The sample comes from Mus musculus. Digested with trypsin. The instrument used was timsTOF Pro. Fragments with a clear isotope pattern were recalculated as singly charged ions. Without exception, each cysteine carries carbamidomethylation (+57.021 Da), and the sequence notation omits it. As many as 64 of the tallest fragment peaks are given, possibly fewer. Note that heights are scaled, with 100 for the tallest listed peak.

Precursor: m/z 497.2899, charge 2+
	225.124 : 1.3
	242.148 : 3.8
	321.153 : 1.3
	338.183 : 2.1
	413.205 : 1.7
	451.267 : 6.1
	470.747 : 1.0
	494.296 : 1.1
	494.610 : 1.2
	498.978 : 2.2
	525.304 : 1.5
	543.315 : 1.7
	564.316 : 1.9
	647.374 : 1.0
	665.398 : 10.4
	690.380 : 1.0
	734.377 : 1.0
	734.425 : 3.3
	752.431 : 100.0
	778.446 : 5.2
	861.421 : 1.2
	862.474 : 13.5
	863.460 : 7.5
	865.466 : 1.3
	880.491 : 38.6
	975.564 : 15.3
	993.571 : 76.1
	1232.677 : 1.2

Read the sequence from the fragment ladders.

The precursor appears at m/z 497.2899 with charge 2+; its neutral mass is 992.565 Da.

Series: y; read from: C-terminus; start: water plus a proton (19.018):
y2 338.183: +319.165 = a mass that would fit R + Y
y3 451.267: +113.084 = L/I
y? 665.398: +214.131 = a mass that would fit L/I + T
y? 752.431: +87.033 = S
y? 880.491: +128.060 = Q
End of the y ladder to MH+: 113.08 = L/I

b ions: N-terminus first, starting mass one proton (1.007):
b2 242.148: +241.141 = a mass that would fit L/I + Q
b? 543.315: +301.167 = residues left unassigned
Final b -> MH+ less water: 432.25 = residues left unassigned

Sequence with mass gaps: LQS[gap 214.131]L[gap 319.165]. Read L as L or I.

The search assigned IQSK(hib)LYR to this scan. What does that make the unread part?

214.131: K(hib), 214.132 by calculation
319.165: YR, 319.164 by calculation
Whole peptide: calculated 992.565 Da, measured 992.565.

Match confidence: 90%
What each peak is:
752.431	y5
993.571	precursor
880.491	y6
862.474	y6-H2O
665.398	y4
863.460	y6-NH3
451.267	y3
242.148	b2
734.425	y5-H2O
338.183	y2
543.315	b4
525.304	b4-H2O
321.153	y2-NH3
225.124	b2-NH3